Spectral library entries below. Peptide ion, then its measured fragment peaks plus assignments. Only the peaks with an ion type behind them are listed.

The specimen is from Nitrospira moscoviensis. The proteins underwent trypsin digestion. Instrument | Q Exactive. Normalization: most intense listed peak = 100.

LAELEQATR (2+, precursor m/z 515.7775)
84.045 [6] Imm-E-H2O
86.097 [100] Imm-L/I
101.071 [5] Imm-Q
102.055 [14] Imm-E
112.087 [4] Imm-R-NH3
145.097 [3] internal AT-CO
155.081 [3] internal AT-H2O
157.133 [47] a2
158.092 [5] y1-NH3
173.091 [3] internal AT
175.118 [27] y1
185.128 [43] b2
201.086 [6] internal AE
215.138 [8] internal EL-CO
243.133 [5] internal EL
276.166 [4] y2
286.174 [3] a3
314.168 [9] b3
347.202 [6] y3
458.231 [5] y4-NH3
475.260 [13] y4
604.303 [18] y5
717.385 [18] y6
846.427 [15] y7
917.465 [12] y8
Certainty: 99%